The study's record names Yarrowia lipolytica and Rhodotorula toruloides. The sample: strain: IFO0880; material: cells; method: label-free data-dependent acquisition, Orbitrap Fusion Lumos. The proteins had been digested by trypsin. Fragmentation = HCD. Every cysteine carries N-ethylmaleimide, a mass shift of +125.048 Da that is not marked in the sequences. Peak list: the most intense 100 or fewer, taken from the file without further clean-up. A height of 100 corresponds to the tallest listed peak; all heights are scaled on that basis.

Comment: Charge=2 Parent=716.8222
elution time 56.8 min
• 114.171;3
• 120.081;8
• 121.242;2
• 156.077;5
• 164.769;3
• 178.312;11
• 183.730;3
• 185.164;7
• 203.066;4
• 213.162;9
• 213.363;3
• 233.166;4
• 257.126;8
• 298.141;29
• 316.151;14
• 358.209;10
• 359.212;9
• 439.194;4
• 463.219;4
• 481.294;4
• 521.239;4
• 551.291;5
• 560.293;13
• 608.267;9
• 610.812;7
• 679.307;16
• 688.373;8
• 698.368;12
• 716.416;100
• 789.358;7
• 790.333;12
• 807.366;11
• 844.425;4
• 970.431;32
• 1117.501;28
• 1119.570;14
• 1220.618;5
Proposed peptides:
  DSIFYQASTYTH, 0.99
Modified residues: none
Error: -0.6 ppm
Matched intensity: 45%
Bonds covered: 9 of 11
Precursor neutral mass: 1431.630 Da
Marked peaks: 120.081 [imm. F]; 156.077 [y1]; 203.066 [b2]; 257.126 [y2]; 298.141 [b3-H2O]; 316.151 [b3]; 463.219 [b4]; 521.239 [y4]; 608.267 [y5]; 679.307 [y6]; 789.358 [y7-H2O]; 790.333 [y7-NH3]; 807.366 [y7]; 970.431 [y8]; 1117.501 [y9]